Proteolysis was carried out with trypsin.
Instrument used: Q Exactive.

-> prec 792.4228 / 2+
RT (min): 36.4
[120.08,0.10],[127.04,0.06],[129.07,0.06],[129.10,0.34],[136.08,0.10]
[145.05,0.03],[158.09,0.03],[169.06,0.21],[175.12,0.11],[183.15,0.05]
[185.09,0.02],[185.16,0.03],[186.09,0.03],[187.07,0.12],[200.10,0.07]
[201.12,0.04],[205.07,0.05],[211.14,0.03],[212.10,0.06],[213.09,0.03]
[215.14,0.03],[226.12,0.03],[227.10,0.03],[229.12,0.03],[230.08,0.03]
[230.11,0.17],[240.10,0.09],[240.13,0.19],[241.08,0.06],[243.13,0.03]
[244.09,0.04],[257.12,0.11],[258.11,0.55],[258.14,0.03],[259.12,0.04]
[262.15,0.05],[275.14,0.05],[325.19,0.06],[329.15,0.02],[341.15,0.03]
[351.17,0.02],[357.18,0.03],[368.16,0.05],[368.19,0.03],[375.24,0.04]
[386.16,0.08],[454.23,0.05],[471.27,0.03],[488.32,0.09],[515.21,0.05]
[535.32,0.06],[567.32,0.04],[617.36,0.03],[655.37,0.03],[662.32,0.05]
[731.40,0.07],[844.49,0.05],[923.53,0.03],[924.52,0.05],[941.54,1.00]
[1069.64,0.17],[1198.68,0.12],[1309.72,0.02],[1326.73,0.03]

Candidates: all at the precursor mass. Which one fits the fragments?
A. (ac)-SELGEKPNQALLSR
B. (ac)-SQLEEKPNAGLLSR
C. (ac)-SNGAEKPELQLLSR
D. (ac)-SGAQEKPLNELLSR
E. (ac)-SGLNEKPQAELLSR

Best fit: D

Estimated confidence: almost certain, 99%
Fragment matches: internal GA (129.07), y1-NH3 (158.09), b2-H2O (169.06), y1 (175.12), internal PL-CO (183.15), b2 (187.07), internal AQ (200.10), internal LS (201.12), internal PL (211.14), internal EL-CO (215.14), a3 (230.11), b3-H2O (240.10), internal EL (243.13), internal NE (244.09), internal GAQ (257.12), b3 (258.11), y2 (262.15), internal PLN (325.19), internal AQE (329.15), internal LNE (357.18), b4-H2O (368.16), y3 (375.24), b4 (386.16), internal PLNE (454.23), y8(2+) (471.27), y4 (488.32), b5 (515.21), y9(2+) (535.32), internal PLNEL (567.32), y5 (617.36), y11-NH3(2+) (655.37), y6 (731.40), y7 (844.49), y8-H2O (923.53), y8-NH3 (924.52), y8 (941.54), y9 (1069.64), y10 (1198.68), y11-NH3 (1309.72), y11 (1326.73)